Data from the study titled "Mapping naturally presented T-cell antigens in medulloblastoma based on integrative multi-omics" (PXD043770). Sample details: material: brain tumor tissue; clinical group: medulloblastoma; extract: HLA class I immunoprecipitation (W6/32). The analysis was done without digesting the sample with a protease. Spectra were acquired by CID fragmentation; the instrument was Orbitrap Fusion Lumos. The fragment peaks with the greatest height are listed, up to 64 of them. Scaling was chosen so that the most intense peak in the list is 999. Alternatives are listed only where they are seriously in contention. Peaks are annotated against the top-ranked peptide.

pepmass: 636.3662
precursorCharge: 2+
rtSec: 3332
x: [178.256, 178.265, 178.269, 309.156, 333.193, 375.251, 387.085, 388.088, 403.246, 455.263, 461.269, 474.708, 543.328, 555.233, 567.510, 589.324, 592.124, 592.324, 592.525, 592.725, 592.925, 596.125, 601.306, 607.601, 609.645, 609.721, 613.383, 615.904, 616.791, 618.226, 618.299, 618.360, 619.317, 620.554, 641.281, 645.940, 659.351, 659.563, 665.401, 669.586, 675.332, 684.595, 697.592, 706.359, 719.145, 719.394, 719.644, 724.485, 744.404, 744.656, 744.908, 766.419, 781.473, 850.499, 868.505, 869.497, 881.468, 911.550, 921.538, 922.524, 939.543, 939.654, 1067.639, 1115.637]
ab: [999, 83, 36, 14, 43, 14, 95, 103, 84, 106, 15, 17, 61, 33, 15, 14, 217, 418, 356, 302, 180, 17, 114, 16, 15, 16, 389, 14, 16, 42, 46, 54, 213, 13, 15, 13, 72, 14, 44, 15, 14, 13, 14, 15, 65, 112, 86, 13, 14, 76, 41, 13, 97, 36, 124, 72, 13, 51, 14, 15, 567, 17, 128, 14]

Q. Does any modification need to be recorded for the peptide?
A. No reportable modification.

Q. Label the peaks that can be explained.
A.
- y(2), 333.193
- a(3), 375.251
- b(3), 403.246
- int(PASAK), 455.263
- b(9)-18^2, 461.269
- b(5), 613.383
- y(6), 659.351
- b(7), 781.473
- b(8)-18, 850.499
- b(8), 868.505
- y(8), 869.497
- a(9), 911.550
- b(9)-18, 921.538
- b(9)-17, 922.524
- b(9), 939.543
- b(10), 1067.639
- y(10), 1115.637

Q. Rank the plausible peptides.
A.
  RFVPLPASAKW: 99%

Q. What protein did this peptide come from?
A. Tapasin (TAPBP, O15533), residues 95 to 105.

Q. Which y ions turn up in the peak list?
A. y2, y6, y8 and y10.

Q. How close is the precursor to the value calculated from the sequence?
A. The theoretical m/z is 636.3666, which gives an error of -0.6 ppm.

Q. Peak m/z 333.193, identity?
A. m/z 333.193 is due to y(2), that is, the last 2 residues (KW), charge 1+.